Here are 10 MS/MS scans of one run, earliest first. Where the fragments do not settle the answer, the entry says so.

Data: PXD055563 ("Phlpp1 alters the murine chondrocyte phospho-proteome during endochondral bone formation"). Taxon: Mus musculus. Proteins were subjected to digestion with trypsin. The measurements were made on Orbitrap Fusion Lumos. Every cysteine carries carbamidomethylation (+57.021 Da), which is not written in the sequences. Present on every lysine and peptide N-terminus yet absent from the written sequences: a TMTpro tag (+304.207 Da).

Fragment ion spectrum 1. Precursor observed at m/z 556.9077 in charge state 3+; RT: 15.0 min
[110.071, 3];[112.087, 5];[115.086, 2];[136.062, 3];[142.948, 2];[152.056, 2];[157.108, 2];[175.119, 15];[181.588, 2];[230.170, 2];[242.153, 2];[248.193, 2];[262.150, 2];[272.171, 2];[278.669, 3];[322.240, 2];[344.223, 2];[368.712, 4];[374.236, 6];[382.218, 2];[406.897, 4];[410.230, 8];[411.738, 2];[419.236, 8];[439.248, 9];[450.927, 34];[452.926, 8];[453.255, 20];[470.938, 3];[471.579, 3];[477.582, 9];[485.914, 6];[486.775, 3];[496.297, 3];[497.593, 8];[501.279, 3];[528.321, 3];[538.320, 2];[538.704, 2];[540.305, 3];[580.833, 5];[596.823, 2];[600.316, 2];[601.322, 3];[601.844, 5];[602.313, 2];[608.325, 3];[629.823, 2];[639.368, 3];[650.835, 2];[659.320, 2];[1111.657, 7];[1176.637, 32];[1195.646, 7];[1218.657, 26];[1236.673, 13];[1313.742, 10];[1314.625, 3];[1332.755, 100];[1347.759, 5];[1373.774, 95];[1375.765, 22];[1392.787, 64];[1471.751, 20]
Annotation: no assignments
Putative peptide: not identified

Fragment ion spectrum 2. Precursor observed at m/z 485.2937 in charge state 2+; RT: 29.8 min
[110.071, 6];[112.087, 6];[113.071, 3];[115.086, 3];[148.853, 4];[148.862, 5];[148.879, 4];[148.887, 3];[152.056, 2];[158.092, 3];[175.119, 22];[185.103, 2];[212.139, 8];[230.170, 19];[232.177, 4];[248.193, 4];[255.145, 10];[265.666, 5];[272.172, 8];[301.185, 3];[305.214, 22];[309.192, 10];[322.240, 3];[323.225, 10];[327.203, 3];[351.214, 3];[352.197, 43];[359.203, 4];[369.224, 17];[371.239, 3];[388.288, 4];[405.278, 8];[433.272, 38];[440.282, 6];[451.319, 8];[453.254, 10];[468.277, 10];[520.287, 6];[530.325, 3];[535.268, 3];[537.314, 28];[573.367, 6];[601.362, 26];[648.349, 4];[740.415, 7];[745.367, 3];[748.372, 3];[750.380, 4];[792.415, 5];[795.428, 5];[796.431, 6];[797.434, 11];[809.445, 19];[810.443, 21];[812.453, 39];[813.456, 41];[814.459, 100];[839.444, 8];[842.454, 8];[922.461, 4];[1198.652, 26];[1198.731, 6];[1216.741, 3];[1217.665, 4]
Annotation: no assignments
Putative peptide: unidentified

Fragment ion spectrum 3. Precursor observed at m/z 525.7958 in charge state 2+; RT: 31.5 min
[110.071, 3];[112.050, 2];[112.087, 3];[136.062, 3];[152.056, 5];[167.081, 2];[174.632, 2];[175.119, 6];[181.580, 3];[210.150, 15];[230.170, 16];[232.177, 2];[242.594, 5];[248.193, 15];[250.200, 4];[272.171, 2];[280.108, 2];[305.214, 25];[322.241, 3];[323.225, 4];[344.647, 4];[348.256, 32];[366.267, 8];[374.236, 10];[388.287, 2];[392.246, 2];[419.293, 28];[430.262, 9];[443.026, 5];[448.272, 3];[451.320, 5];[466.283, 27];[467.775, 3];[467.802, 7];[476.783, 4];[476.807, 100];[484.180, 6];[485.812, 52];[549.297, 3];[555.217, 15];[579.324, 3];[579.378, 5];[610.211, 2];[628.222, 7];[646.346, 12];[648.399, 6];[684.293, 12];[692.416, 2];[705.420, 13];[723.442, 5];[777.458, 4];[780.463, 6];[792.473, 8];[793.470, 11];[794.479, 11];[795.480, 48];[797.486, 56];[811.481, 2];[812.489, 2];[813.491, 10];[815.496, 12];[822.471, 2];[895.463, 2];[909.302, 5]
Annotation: no assignments
Putative peptide: no reliable match

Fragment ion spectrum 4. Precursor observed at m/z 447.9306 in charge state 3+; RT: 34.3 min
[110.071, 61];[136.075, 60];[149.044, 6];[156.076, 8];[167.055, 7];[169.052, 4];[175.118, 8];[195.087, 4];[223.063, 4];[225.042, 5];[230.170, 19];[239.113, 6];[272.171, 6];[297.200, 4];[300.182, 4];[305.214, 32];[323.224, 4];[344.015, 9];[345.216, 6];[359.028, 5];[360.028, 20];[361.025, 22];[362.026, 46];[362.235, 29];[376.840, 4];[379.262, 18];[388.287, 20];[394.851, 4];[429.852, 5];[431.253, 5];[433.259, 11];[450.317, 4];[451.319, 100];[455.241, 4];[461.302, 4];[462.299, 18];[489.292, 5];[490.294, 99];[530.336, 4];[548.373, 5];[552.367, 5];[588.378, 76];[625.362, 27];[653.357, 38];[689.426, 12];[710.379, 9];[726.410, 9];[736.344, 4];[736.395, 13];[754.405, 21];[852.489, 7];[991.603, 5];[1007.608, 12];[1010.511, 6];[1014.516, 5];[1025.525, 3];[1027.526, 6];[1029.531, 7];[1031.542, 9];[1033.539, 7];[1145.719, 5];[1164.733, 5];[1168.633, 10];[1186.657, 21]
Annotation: no assignments
Putative peptide: not identified

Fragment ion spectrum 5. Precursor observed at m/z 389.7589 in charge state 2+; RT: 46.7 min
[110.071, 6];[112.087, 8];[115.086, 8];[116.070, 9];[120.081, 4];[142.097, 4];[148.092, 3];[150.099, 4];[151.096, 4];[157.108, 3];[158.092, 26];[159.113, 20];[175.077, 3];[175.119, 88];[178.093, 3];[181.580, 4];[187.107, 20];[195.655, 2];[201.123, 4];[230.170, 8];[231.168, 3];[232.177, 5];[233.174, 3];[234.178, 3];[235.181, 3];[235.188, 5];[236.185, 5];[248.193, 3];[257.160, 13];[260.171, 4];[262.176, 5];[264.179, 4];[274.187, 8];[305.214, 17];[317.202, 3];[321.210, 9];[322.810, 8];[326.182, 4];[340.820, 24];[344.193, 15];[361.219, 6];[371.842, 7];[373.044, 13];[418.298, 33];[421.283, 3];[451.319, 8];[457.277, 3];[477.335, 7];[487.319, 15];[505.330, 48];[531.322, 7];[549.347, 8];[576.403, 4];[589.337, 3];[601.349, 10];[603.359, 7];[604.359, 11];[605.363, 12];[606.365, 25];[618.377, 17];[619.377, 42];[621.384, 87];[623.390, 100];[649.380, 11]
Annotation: no assignments
Putative peptide: none found

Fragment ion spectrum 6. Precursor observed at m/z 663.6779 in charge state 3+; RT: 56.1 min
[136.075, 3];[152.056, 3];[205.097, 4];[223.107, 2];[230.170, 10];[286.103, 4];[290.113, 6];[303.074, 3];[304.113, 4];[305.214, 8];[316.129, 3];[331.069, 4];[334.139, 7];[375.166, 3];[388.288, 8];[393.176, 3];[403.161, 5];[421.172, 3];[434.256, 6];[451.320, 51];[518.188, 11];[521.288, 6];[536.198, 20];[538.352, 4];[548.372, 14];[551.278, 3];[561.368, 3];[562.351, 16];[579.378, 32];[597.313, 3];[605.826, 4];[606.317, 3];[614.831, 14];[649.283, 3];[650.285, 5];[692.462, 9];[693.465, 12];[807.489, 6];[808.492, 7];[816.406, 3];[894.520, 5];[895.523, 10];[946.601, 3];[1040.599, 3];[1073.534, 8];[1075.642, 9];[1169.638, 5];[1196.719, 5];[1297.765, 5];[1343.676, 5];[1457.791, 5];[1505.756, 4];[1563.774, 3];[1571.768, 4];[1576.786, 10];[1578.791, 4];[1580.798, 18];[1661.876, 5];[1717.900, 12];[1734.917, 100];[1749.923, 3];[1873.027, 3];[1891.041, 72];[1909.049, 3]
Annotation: 451.320 = y1 +K, 548.372 = y2 +P, 946.601 = y5 +RLE, 1075.642 = y6 +E, 434.256 = b1 +E, 521.288 = b2 +S, 1457.791 = y10-98, 816.406 = b5-98, 551.278 = b7-98^2, 1343.676 = b9-98, 305.214 = tag ion
Putative peptide: ESPS[Phospho]EERLEPK
Estimated probability: 0.80
Next best: ES[Phospho]PSEERLEPK (prob. 0.15)

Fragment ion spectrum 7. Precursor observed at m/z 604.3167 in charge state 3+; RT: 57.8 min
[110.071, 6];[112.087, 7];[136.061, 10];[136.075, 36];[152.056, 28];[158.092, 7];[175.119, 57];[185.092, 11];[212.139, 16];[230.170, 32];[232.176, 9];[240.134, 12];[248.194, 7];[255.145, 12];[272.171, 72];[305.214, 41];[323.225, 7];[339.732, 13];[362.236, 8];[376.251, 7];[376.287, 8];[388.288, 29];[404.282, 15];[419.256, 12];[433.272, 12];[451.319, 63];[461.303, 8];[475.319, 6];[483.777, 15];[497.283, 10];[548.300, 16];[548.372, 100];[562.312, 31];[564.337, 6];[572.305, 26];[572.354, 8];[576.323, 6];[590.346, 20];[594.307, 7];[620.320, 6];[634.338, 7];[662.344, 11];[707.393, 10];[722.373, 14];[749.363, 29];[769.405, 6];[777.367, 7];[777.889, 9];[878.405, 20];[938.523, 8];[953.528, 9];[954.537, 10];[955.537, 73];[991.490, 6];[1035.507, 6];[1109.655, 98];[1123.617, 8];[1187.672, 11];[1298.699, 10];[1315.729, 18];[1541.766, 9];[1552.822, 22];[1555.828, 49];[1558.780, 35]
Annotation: 175.119 = y1 +R, 339.732 = y3^2 +AK, 404.282 = b1 +V, 475.319 = b2 +A, 590.346 = b3 +D, 158.092 = y1-17, 1123.617 = y7-98, 562.312 = y7-98^2, 1035.507 = b7-98, 376.287 = a1, 112.087 = imm. R-17, 305.214 = tag ion
Putative peptide: VADNS[Phospho]FDAKR
Estimated probability: 0.60
Next best: anything else (prob. 0.40)

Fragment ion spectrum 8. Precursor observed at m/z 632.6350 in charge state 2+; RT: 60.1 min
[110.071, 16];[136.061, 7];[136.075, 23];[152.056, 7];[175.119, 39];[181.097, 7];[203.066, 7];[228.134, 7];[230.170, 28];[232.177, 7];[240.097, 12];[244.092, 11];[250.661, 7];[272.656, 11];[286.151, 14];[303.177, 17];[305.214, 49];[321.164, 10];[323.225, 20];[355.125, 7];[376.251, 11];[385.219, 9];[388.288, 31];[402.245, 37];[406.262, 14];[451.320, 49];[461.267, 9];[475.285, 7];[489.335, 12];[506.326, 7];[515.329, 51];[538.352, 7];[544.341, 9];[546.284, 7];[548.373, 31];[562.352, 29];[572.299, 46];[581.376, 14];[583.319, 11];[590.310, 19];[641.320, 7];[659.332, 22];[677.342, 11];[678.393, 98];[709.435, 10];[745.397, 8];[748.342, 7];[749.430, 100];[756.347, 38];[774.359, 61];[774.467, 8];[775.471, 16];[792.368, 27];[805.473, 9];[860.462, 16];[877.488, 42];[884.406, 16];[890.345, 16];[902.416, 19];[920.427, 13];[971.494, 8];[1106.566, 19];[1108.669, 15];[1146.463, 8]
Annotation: no assignments
Putative peptide: unknown

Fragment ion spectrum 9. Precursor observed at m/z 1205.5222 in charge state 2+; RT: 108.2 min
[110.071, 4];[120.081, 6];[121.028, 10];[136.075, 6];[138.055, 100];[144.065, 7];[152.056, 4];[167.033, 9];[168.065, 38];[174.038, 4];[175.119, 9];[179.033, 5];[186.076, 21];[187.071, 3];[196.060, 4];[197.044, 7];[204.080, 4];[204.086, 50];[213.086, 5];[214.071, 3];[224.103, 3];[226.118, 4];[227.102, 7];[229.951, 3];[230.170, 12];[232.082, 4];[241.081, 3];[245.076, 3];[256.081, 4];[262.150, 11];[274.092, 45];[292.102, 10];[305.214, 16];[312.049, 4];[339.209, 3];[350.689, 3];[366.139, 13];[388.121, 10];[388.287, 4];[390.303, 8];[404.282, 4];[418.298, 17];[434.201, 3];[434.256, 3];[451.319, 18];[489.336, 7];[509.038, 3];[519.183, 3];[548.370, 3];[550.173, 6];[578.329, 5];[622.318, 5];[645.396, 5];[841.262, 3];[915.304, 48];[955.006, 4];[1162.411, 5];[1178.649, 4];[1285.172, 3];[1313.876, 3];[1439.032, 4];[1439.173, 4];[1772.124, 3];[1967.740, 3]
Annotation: no assignments
Putative peptide: no peptide assigned

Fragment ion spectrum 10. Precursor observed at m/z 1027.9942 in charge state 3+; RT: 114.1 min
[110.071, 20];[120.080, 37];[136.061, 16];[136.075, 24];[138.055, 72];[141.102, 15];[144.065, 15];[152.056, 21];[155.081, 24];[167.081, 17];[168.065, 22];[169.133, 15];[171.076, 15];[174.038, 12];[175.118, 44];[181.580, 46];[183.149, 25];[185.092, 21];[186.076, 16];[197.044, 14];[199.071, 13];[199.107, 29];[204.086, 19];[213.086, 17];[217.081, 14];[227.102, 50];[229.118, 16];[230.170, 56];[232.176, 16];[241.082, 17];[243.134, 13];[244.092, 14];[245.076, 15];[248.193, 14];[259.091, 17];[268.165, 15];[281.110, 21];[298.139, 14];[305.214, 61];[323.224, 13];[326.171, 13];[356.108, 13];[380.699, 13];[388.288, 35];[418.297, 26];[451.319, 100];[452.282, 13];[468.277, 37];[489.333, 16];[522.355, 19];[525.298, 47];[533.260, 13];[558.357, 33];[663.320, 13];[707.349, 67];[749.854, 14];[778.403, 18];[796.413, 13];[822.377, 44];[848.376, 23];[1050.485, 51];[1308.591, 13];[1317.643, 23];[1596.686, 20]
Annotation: no assignments
Putative peptide: none found